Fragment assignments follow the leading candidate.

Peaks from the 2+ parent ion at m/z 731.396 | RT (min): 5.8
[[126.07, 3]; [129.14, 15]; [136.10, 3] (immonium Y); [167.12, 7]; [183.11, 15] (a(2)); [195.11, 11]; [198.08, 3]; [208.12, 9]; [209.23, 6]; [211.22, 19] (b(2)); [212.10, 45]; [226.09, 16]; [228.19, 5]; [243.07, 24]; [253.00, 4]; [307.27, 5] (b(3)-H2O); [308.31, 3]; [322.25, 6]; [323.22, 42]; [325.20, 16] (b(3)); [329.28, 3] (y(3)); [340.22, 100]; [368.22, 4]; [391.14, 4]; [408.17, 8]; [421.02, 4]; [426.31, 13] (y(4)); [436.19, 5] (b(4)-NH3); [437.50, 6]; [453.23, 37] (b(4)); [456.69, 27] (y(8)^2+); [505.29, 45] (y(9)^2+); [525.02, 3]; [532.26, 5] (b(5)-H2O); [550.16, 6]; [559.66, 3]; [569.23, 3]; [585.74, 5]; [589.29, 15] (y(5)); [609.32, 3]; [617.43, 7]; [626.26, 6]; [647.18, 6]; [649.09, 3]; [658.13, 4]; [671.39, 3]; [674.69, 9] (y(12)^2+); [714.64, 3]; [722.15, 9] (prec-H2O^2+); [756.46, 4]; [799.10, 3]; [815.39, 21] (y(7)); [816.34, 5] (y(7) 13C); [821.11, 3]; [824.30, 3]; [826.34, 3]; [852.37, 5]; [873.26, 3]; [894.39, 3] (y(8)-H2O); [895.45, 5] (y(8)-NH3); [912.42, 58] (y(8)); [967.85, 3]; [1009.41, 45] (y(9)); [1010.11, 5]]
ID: IPNKPPPEYPGPR
P(correct): 99%
Chemical formula: C68H104N18O18
Monoisotopic mass: 1460.7776 Da
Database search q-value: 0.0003
Neutral mass: 1460.777 Da
Residues whose order the peaks leave open: P7-E8, G11-R13

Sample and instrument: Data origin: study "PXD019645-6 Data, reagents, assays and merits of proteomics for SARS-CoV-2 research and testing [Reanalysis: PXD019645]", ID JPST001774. Proteolysis was carried out with trypsin. MS instrument: Orbitrap Fusion Lumos. Fragment masses are of low resolution, good to about 0.5 m/z.